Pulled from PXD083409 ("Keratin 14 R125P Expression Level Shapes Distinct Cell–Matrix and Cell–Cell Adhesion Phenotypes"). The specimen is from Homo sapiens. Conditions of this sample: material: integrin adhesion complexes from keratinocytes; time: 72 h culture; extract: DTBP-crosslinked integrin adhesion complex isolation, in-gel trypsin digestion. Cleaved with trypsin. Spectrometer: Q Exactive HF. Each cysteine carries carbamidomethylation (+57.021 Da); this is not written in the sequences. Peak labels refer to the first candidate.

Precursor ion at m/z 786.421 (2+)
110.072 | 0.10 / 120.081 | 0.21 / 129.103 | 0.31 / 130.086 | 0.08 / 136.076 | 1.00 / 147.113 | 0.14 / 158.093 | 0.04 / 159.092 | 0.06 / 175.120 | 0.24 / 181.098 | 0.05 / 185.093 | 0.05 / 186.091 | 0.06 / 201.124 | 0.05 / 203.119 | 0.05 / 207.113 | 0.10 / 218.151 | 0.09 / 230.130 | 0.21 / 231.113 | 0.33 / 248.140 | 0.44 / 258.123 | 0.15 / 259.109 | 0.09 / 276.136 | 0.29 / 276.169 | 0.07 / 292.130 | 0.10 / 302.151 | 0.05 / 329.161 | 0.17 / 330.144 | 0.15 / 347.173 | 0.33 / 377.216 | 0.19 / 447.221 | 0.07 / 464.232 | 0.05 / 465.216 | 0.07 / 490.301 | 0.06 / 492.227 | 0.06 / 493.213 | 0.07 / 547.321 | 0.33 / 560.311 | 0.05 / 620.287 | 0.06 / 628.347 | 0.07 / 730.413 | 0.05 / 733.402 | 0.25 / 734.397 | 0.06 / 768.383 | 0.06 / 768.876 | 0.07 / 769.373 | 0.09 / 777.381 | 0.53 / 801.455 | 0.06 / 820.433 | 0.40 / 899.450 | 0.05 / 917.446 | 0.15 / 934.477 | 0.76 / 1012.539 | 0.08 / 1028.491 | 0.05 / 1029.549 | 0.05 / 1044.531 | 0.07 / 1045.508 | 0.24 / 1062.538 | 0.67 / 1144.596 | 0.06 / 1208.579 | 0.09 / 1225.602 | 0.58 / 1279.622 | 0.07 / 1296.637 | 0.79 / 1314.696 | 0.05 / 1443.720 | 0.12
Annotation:
m/z 147.113: y1
m/z 218.151: y2
m/z 447.221: y4
m/z 560.311: y5
m/z 730.413: y7
m/z 801.455: y8
m/z 1029.549: y10
m/z 1144.596: y11
m/z 1314.696: y13
m/z 1443.720: y14
m/z 899.450: b9
m/z 1012.539: b10
m/z 129.103: y1-H2O
m/z 130.086: y1-NH3
m/z 201.124: y2-NH3
Possible sequences:
* KEGLDEVAGIINDAK [90%]
Modified residues: none
Chemical formula: C67H114N18O25
Explained intensity: 11%
Bond coverage: 11 of 14
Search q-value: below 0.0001
Protein's organism: Homo sapiens
Measured neutral mass: 1570.827 Da
Order not fixed by the main ion series: G3-L4, E6-V7, N12-D13